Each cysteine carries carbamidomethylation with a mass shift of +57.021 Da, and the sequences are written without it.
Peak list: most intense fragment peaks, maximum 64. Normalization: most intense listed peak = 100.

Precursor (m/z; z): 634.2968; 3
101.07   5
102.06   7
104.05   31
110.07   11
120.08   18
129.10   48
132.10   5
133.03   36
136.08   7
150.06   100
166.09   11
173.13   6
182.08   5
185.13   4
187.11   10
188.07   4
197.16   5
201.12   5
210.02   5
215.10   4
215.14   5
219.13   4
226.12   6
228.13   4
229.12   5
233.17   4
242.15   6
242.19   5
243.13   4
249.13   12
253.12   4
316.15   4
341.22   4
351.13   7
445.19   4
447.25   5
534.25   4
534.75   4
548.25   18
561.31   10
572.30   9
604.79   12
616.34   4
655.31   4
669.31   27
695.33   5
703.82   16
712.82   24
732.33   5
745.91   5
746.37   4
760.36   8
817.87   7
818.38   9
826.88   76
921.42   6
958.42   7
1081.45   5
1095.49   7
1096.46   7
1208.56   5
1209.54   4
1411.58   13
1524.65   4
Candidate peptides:
- KITNDCPEHLESIDVM (confidence 0.99)
Calculated monoisotopic mass: 1899.8706 Da; Matched intensity: 62%; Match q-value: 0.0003; From protein: Lysophospholipase-like protein 1 (LYPLAL1, Q5VWZ2)
Assignments: 150.06 y1, 249.13 y2, 242.19 b2, 572.30 b5, 732.33 b6, 958.42 b8, 1095.49 b9, 548.25 b9^2, 1208.56 b10, 604.79 b10^2, 669.31 b11^2, 712.82 b12^2, 826.88 b14^2, 703.82 b12-H2O^2, 760.36 b13-H2O^2, 817.87 b14-H2O^2, 818.38 b14-NH3^2, 173.13 int. SI-CO, 187.11 int. DV-CO, 201.12 int. SI, 215.10 int. DV, 215.14 int. IT, 229.12 int. ID, 243.13 int. LE, 316.15 int. SID, 445.19 int. ESID, 102.06 imm E, 104.05 imm M, 110.07 imm H

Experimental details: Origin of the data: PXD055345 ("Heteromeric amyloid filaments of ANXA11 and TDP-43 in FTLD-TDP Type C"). Sample origin: Homo sapiens. Recorded for this sample: material: prefrontal cortex, sarkosyl-insoluble filament extract; clinical group: FTLD-TDP type C; extract: sarkosyl-insoluble, chymotrypsin digest; fraction: 2. Cleavage enzyme: chymotrypsin. Fragmentation was carried out by HCD, with Q Exactive Plus as the instrument.